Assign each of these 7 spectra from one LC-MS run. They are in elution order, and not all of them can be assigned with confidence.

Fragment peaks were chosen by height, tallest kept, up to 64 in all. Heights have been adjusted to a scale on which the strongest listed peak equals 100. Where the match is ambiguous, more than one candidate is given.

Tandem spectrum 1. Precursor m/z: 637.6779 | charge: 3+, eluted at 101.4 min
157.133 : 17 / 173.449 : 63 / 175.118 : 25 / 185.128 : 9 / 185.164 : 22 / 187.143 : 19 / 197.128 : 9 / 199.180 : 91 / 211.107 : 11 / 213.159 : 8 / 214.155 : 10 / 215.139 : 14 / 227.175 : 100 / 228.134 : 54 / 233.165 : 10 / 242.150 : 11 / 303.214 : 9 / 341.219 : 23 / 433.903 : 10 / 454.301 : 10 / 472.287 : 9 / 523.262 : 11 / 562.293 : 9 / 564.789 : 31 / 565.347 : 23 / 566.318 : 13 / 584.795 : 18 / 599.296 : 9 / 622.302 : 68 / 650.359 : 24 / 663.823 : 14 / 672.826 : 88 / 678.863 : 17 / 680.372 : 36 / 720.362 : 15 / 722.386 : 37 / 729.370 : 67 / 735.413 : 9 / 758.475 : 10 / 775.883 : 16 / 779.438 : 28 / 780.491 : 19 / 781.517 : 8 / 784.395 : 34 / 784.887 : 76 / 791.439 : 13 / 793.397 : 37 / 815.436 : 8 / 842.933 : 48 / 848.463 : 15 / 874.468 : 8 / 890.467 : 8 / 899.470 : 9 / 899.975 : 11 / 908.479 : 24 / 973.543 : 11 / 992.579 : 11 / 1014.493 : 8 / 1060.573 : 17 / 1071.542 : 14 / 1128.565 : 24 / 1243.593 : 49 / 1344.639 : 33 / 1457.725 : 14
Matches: {"ILVQLTN(+0.98)GYEVDYVKR": 0.99}
Modified residues: deamidation on N7
Share of listed intensity explained: 73%
Fragment assignments:
157.133 : 17 ? / 173.449 : 63 ? / 175.118 : 25 y1 / 185.128 : 9 ? / 185.164 : 22 int. LV-CO / 187.143 : 19 int. LT-CO / 197.128 : 9 int. LT-H2O / 199.180 : 91 a2 / 211.107 : 11 ? / 213.159 : 8 int. LV / 214.155 : 10 int. QL-CO / 215.139 : 14 int. LT / 227.175 : 100 b2 / 228.134 : 54 int. VQ / 233.165 : 10 ? / 242.150 : 11 int. QL / 303.214 : 9 y2 / 341.219 : 23 int. LVQ / 433.903 : 10 ? / 454.301 : 10 b4 / 472.287 : 9 ? / 523.262 : 11 ? / 562.293 : 9 ? / 564.789 : 31 y9^2 / 565.347 : 23 y4 / 566.318 : 13 ? / 584.795 : 18 ? / 599.296 : 9 ? / 622.302 : 68 y10^2 / 650.359 : 24 ? / 663.823 : 14 y11-H2O^2 / 672.826 : 88 y11^2 / 678.863 : 17 ? / 680.372 : 36 y5 / 720.362 : 15 y12-H2O^2 / 722.386 : 37 ? / 729.370 : 67 y12^2 / 735.413 : 9 ? / 758.475 : 10 ? / 775.883 : 16 ? / 779.438 : 28 y6 / 780.491 : 19 ? / 781.517 : 8 ? / 784.395 : 34 y13-H2O^2 / 784.887 : 76 y13-NH3^2 / 791.439 : 13 ? / 793.397 : 37 y13^2 / 815.436 : 8 ? / 842.933 : 48 y14^2 / 848.463 : 15 ? / 874.468 : 8 ? / 890.467 : 8 y7-H2O / 899.470 : 9 y15^2 / 899.975 : 11 y15^2+i / 908.479 : 24 y7 / 973.543 : 11 ? / 992.579 : 11 ? / 1014.493 : 8 ? / 1060.573 : 17 ? / 1071.542 : 14 y8 / 1128.565 : 24 y9 / 1243.593 : 49 y10 / 1344.639 : 33 y11 / 1457.725 : 14 y12

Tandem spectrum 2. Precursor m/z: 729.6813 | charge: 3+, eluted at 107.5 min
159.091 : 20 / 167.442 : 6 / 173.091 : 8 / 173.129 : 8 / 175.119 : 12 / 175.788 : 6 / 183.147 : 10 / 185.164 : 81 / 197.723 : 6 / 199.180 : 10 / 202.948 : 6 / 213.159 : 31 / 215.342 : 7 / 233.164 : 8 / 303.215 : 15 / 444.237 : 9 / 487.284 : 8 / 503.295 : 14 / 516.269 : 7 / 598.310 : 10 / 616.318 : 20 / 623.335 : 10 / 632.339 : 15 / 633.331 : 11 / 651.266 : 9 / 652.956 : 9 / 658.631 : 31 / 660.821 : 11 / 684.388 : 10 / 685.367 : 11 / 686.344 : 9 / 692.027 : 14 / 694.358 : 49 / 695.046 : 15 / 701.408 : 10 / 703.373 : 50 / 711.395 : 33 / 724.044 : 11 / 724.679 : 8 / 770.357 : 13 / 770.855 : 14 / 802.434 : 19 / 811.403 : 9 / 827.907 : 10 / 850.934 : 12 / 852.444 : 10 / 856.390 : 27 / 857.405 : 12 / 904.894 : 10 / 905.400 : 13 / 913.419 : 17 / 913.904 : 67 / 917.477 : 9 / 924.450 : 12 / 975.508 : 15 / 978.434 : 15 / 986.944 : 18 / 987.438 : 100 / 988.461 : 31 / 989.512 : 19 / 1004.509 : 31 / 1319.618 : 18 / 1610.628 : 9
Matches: {"VIFNGN(+0.98)GYSDEWVAEAEKR picked at isotope +2": 0.80, "VIFN(+0.98)GNGYSDEWVAEAEKR picked at isotope +2": 0.10}
Fragment assignments (best match):
159.091 : 20 immonium W / 167.442 : 6 ? / 173.091 : 8 ? / 173.129 : 8 ? / 175.119 : 12 y1 / 175.788 : 6 ? / 183.147 : 10 ? / 185.164 : 81 a2 / 197.723 : 6 ? / 199.180 : 10 ? / 202.948 : 6 ? / 213.159 : 31 b2 / 215.342 : 7 ? / 233.164 : 8 ? / 303.215 : 15 y2 / 444.237 : 9 ? / 487.284 : 8 ? / 503.295 : 14 y4 / 516.269 : 7 ? / 598.310 : 10 ? / 616.318 : 20 ? / 623.335 : 10 ? / 632.339 : 15 y5 / 633.331 : 11 ? / 651.266 : 9 ? / 652.956 : 9 ? / 658.631 : 31 ? / 660.821 : 11 ? / 684.388 : 10 ? / 685.367 : 11 y6-H2O / 686.344 : 9 y6-NH3 / 692.027 : 14 ? / 694.358 : 49 ? / 695.046 : 15 ? / 701.408 : 10 ? / 703.373 : 50 y6 / 711.395 : 33 ? / 724.044 : 11 ? / 724.679 : 8 ? / 770.357 : 13 y13^2 / 770.855 : 14 y13^2+i / 802.434 : 19 y7 / 811.403 : 9 ? / 827.907 : 10 ? / 850.934 : 12 ? / 852.444 : 10 ? / 856.390 : 27 y15^2 / 857.405 : 12 ? / 904.894 : 10 y16-NH3^2 / 905.400 : 13 y16-NH3^2+i / 913.419 : 17 y16^2 / 913.904 : 67 ? / 917.477 : 9 ? / 924.450 : 12 ? / 975.508 : 15 ? / 978.434 : 15 y17-NH3^2 / 986.944 : 18 y17^2 / 987.438 : 100 y17^2+i / 988.461 : 31 ? / 989.512 : 19 ? / 1004.509 : 31 ? / 1319.618 : 18 y11 / 1610.628 : 9 ?

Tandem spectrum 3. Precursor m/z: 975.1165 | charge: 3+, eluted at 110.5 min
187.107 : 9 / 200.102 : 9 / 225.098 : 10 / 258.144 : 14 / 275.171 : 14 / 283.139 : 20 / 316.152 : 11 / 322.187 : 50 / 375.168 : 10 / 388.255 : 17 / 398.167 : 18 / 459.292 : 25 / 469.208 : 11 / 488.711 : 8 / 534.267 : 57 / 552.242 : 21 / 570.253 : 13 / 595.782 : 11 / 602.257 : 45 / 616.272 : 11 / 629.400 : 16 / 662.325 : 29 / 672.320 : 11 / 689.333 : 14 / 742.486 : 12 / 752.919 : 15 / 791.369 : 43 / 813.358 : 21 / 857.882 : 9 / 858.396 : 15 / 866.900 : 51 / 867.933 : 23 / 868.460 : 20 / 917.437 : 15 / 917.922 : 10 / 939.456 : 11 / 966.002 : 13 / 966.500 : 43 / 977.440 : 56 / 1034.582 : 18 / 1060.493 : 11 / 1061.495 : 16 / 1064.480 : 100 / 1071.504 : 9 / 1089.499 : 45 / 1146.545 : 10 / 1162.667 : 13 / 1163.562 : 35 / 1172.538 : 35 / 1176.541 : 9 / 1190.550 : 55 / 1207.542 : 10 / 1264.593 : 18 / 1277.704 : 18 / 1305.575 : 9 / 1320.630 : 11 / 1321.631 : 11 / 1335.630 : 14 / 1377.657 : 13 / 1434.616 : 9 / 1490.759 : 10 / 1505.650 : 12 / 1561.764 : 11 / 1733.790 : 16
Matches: {"SHTFEPNYITPGQDATVSWEQPDFR picked at isotope +1": 0.99}
Modified residues: none
Share of listed intensity explained: 54%
Fragment assignments:
187.107 : 9 int. VS / 200.102 : 9 ? / 225.098 : 10 b2 / 258.144 : 14 ? / 275.171 : 14 ? / 283.139 : 20 int. PGQ / 316.152 : 11 ? / 322.187 : 50 y2 / 375.168 : 10 int. PNY / 388.255 : 17 ? / 398.167 : 18 int. PGQD / 459.292 : 25 ? / 469.208 : 11 ? / 488.711 : 8 b8^2 / 534.267 : 57 y4 / 552.242 : 21 ? / 570.253 : 13 int. PGQDAT / 595.782 : 11 b10^2 / 602.257 : 45 b5 / 616.272 : 11 ? / 629.400 : 16 ? / 662.325 : 29 y5 / 672.320 : 11 ? / 689.333 : 14 ? / 742.486 : 12 ? / 752.919 : 15 ? / 791.369 : 43 y6 / 813.358 : 21 b7 / 857.882 : 9 ? / 858.396 : 15 ? / 866.900 : 51 y15^2 / 867.933 : 23 ? / 868.460 : 20 ? / 917.437 : 15 ? / 917.922 : 10 ? / 939.456 : 11 ? / 966.002 : 13 ? / 966.500 : 43 ? / 977.440 : 56 y7 / 1034.582 : 18 ? / 1060.493 : 11 ? / 1061.495 : 16 ? / 1064.480 : 100 y8 / 1071.504 : 9 ? / 1089.499 : 45 b9 / 1146.545 : 10 ? / 1162.667 : 13 ? / 1163.562 : 35 ? / 1172.538 : 35 b10-H2O / 1176.541 : 9 ? / 1190.550 : 55 b10 / 1207.542 : 10 ? / 1264.593 : 18 y10 / 1277.704 : 18 ? / 1305.575 : 9 ? / 1320.630 : 11 ? / 1321.631 : 11 ? / 1335.630 : 14 y11 / 1377.657 : 13 ? / 1434.616 : 9 ? / 1490.759 : 10 ? / 1505.650 : 12 ? / 1561.764 : 11 ? / 1733.790 : 16 ?

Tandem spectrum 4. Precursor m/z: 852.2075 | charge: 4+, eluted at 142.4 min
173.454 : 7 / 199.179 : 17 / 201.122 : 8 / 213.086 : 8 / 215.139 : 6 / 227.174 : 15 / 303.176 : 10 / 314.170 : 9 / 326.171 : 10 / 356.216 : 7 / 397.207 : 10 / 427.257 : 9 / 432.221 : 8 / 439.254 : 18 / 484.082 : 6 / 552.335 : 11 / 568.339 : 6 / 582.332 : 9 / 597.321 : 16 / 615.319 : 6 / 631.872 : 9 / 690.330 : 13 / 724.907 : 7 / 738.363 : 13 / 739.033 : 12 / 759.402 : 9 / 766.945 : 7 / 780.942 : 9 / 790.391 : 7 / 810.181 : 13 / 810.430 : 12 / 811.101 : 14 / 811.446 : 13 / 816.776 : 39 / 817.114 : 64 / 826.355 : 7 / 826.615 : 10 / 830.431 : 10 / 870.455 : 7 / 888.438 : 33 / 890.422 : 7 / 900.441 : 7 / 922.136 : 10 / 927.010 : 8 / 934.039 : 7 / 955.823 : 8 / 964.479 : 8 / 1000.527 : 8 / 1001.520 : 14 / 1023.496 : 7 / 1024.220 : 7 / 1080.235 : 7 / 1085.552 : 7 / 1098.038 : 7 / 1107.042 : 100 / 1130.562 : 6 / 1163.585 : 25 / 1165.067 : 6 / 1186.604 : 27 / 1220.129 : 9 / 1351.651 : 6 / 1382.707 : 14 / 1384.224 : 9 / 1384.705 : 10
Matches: {"IIEALTPDLLIPADAVAHSIKDYDVEAVEQR picked at isotope +1": 0.90}
Modified residues: none
Share of listed intensity explained: 39%
Fragment assignments:
173.454 : 7 ? / 199.179 : 17 a2 / 201.122 : 8 ? / 213.086 : 8 ? / 215.139 : 6 ? / 227.174 : 15 b2 / 303.176 : 10 y2 / 314.170 : 9 int. IEA / 326.171 : 10 int. PDL / 356.216 : 7 b3 / 397.207 : 10 int. IPAD / 427.257 : 9 b4 / 432.221 : 8 y3 / 439.254 : 18 int. PDLL / 484.082 : 6 ? / 552.335 : 11 int. PDLLI / 568.339 : 6 ? / 582.332 : 9 ? / 597.321 : 16 ? / 615.319 : 6 ? / 631.872 : 9 ? / 690.330 : 13 ? / 724.907 : 7 ? / 738.363 : 13 y20^3 / 739.033 : 12 ? / 759.402 : 9 ? / 766.945 : 7 ? / 780.942 : 9 ? / 790.391 : 7 ? / 810.181 : 13 ? / 810.430 : 12 ? / 811.101 : 14 ? / 811.446 : 13 ? / 816.776 : 39 ? / 817.114 : 64 ? / 826.355 : 7 ? / 826.615 : 10 ? / 830.431 : 10 y7 / 870.455 : 7 ? / 888.438 : 33 ? / 890.422 : 7 ? / 900.441 : 7 ? / 922.136 : 10 y25^3 / 927.010 : 8 ? / 934.039 : 7 ? / 955.823 : 8 y26^3 / 964.479 : 8 ? / 1000.527 : 8 ? / 1001.520 : 14 ? / 1023.496 : 7 ? / 1024.220 : 7 ? / 1080.235 : 7 ? / 1085.552 : 7 ? / 1098.038 : 7 y20-H2O^2 / 1107.042 : 100 y20^2 / 1130.562 : 6 ? / 1163.585 : 25 y21^2 / 1165.067 : 6 ? / 1186.604 : 27 ? / 1220.129 : 9 y22^2 / 1351.651 : 6 y11 / 1382.707 : 14 y25^2 / 1384.224 : 9 ? / 1384.705 : 10 ?

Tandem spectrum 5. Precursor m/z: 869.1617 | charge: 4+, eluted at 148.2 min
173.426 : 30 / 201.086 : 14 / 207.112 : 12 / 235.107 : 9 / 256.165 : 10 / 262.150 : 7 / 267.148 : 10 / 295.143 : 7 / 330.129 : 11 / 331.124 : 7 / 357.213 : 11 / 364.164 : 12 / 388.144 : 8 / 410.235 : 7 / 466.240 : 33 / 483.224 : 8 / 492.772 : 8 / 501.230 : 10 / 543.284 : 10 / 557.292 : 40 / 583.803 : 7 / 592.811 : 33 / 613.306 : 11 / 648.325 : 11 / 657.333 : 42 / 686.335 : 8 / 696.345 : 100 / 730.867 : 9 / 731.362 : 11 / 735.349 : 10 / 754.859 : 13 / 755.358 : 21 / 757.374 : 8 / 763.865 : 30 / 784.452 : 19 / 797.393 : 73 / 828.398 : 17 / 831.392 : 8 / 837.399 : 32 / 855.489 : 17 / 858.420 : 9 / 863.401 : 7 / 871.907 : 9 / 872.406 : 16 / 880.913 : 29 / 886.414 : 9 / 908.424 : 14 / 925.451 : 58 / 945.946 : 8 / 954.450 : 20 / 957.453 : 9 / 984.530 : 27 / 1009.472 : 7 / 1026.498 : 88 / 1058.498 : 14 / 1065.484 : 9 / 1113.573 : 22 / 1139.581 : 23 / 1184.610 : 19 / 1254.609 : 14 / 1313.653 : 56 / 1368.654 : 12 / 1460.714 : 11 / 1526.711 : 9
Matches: unknown

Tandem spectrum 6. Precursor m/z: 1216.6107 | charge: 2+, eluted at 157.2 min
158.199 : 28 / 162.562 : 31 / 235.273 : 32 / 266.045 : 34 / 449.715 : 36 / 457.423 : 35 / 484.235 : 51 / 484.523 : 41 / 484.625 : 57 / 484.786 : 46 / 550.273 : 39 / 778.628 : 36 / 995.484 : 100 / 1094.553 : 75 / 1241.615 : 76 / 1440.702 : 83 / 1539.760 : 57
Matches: {"AIAGTTYDVVAQFVGYTAEDALR picked at isotope +1": 0.60}
Fragment assignments:
158.199 : 28 ? / 162.562 : 31 ? / 235.273 : 32 ? / 266.045 : 34 ? / 449.715 : 36 ? / 457.423 : 35 ? / 484.235 : 51 ? / 484.523 : 41 ? / 484.625 : 57 ? / 484.786 : 46 ? / 550.273 : 39 ? / 778.628 : 36 ? / 995.484 : 100 y9 / 1094.553 : 75 y10 / 1241.615 : 76 y11 / 1440.702 : 83 y13 / 1539.760 : 57 y14

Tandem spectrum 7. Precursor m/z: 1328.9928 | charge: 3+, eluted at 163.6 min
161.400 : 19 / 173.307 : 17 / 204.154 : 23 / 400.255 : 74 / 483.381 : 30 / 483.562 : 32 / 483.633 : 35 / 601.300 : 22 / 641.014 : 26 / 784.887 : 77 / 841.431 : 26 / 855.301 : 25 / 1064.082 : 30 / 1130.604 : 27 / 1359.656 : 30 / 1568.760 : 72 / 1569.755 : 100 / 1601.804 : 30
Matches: {"VQSSNILSGLMSGEIDALSGNTQIPLADWDAANNTPGVK picked at isotope +1": 0.55}
Fragment assignments:
161.400 : 19 ? / 173.307 : 17 ? / 204.154 : 23 ? / 400.255 : 74 y4 / 483.381 : 30 ? / 483.562 : 32 ? / 483.633 : 35 ? / 601.300 : 22 ? / 641.014 : 26 ? / 784.887 : 77 y15^2 / 841.431 : 26 y16^2 / 855.301 : 25 ? / 1064.082 : 30 ? / 1130.604 : 27 ? / 1359.656 : 30 ? / 1568.760 : 72 y15 / 1569.755 : 100 y31-NH3^2 / 1601.804 : 30 ?

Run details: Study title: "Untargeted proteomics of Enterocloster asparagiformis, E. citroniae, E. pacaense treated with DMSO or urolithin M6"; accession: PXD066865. Experimental condition: material: cell lysate; treatment: vehicle (DMSO); time: 4 h. Proteins were subjected to digestion with trypsin. MS instrument: Orbitrap Fusion.